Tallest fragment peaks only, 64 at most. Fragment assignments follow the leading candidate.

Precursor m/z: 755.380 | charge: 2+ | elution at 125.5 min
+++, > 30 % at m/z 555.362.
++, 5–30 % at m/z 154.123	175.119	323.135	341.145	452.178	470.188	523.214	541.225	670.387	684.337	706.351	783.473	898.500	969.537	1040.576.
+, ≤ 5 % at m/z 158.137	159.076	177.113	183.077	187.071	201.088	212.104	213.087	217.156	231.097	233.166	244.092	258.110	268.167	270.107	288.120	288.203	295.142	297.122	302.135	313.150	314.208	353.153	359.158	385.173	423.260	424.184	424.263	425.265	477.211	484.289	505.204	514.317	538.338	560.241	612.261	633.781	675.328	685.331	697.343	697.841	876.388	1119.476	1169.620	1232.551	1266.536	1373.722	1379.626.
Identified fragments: y_5 at 555.362; b_4-H2O at 323.135; b_5-H2O at 452.178; y_9 at 969.537; y_10 at 1040.576; b_4 at 341.145; y_8 at 898.500; b_5 at 470.188; b_6-H2O at 523.214; y_1 at 175.119; b_6 at 541.225; y_7 at 783.473; y_6 at 670.387; y_2 at 288.203; int. DP at 213.087; a_4 at 313.150; int. DPG at 270.107; y_5-NH3 at 538.338; int. GT at 159.076; y_11 at 1169.620; int. PGL at 268.167; b_2 at 183.077; b_7 at 612.261; int. TE at 231.097; int. AD at 187.071; int. TEA at 302.135; int. AGTE at 359.158; int. GTE at 288.120; int. AAD at 258.110; a_3 at 212.104; int. EA at 201.088
Putative peptide: (pyro)-QAGTEAADLDPGLIR
Probability correct: 99%
Molecular formula: C64H104N18O24 | Share of listed intensity explained: 81% | Bond coverage: 10 of 14 | Protein's organism: Chlamydomonas reinhardtii | Neutral mass: 1508.745 Da | Order not fixed by the main ion series: Q1-A2, G3-T4, P11-L13

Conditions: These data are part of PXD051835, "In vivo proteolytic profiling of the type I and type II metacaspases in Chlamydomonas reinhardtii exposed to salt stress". Species: Chlamydomonas reinhardtii. Recorded for this sample: material: cells; extract: N-terminal peptides enriched by strong cation exchange; mix: wild type (light label) and metacaspase mutant (heavy label). Proteolysis: trypsin. Fragmentation was carried out by HCD, with Q Exactive HF as the instrument.